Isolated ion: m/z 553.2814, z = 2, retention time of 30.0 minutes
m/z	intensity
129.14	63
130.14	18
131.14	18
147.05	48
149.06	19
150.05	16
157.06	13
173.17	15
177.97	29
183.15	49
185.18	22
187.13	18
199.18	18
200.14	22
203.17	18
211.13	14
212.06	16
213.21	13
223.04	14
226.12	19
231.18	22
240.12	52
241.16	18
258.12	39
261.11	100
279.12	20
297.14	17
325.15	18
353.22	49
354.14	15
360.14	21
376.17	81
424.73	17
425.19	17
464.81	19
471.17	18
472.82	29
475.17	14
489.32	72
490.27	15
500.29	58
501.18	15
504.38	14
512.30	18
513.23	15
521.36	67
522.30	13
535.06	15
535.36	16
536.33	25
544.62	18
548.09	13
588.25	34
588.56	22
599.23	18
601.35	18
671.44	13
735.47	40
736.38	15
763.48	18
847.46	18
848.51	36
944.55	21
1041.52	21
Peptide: LNM(ox)ELEVNK
Assignment confidence: 75%
Alternatives: MEDIKEVNK (5%)
Different peptides fit this precursor.
Precursor neutral mass: 1104.548 Da
Peak labels (best match): y1 at 147.05 | y2 at 261.11 | y3 at 360.14 | y4 at 489.32 | y1-H2O at 129.14 | y4-H2O at 471.17 | b2-NH3 at 211.13 | b5-H2O at 599.23 | a2 at 200.14 | y4 isotope at 490.27

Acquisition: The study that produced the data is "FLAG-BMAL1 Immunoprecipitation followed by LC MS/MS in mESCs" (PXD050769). The origin of the sample is Mus musculus. Experimental condition: strain: JM8 embryonic stem cells; material: nuclear extract; treatment: anti-FLAG immunoprecipitation; extract: anti-FLAG pull-down, on-bead tryptic digest. The proteins underwent trypsin digestion. Acquisition details: instrument LTQ Orbitrap, fragmentation HCD. MS2 resolution: low (0.5 m/z tolerance).